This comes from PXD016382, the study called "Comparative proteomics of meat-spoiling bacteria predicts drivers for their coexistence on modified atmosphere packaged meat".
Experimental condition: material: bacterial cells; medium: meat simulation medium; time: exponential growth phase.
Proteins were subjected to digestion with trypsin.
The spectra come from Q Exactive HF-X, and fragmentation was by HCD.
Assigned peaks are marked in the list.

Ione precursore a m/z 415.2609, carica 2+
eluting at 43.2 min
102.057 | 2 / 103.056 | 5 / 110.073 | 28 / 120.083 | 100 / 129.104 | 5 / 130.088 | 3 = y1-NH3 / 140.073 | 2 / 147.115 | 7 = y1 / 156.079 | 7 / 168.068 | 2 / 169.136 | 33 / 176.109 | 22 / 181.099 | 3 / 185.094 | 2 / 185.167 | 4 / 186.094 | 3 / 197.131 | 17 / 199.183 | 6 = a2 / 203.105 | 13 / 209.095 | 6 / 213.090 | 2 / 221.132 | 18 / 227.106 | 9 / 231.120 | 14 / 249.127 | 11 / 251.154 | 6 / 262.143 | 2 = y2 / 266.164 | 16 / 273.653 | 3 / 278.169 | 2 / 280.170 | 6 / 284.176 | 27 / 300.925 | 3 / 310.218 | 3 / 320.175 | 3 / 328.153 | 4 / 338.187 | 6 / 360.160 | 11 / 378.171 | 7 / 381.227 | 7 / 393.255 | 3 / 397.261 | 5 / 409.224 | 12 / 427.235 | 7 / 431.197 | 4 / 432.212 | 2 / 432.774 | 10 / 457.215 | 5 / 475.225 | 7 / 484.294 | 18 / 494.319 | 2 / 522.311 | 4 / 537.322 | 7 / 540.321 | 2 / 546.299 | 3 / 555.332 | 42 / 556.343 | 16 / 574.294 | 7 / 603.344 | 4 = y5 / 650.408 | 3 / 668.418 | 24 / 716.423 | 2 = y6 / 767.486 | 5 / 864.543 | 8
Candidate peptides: {"LLEIVDK": "90%"}
Modified residues: none; Elemental formula: C38H68N8O12; Precursor error: +13.9 ppm; Observed mass: 828.507 Da